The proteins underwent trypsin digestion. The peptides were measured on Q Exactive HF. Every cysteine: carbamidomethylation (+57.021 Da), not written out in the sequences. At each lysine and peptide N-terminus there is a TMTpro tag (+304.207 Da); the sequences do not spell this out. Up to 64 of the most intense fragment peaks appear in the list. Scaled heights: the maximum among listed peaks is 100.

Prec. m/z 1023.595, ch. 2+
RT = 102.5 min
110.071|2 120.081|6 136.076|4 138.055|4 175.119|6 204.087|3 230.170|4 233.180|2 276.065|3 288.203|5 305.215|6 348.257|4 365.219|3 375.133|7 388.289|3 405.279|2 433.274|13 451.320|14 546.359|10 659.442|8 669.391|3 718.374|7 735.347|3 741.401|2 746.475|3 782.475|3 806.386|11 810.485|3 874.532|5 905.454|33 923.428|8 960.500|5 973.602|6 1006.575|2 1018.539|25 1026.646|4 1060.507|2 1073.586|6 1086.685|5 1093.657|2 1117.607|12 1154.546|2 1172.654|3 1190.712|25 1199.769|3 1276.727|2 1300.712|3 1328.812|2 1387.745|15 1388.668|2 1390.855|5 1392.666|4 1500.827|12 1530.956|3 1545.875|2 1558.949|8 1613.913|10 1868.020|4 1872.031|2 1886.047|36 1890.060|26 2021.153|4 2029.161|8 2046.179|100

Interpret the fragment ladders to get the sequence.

A neutral mass of 2045.175 Da follows from the precursor at m/z 1023.595 with charge 2+.

y series, read from the C-terminus, beginning at water plus a proton (19.018):
y1 175.119: +156.101 = R
y2 288.203: +113.084 = L/I
y(n) 718.374: +430.171 = a gap, left open
y(n) 960.500: +242.126 = a gap that may be E + L/I (this step gives no order)
y(n) 1073.586: +113.086 = L/I
y(n) 1172.654: +99.068 = V
y(n) 1300.712: +128.058 = Q
y(n) 1387.745: +87.033 = S
y(n) 1500.827: +113.082 = L/I
y(n) 1613.913: +113.086 = L/I
Mass difference, last y ion to MH+: 432.27 = Q with the terminal +304.21

b series, N-terminal end first, starting from the mass of a proton (1.007):
b1 433.274: +432.267 = Q with the terminal +304.21
b2 546.359: +113.085 = L/I
b3 659.442: +113.083 = L/I
b4 746.475: +87.033 = S
b5 874.532: +128.057 = Q
b6 973.602: +99.070 = V
b7 1086.685: +113.083 = L/I
b8 1199.769: +113.084 = L/I
b9 1328.812: +129.043 = E

Combined: QLLSQVLLE[430.171]LR. These steps give only the mass of each gap. Leu and Ile weigh the same, so both are written L.

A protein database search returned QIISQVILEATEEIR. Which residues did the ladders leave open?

- ATEE: calculated 430.170, observed 430.171
Total: 2045.169 Da calculated, 2045.175 Da from the precursor.

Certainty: 0.99
Fragment assignments: parent 2046.179 | y12 1387.745 | b1 433.274 | y13 1500.827 | b2 546.359 | y14 1613.913 | b3 659.442 | y6 718.374 | y9 1073.586 | tag ion 305.215 | y1 175.119 | b6 973.602 | b7 1086.685 | y2 288.203 | b5 874.532 | y8 960.500 | b8 1199.769 | y10 1172.654 | b4 746.475 | y11 1300.712 | a1 405.279 | b9 1328.812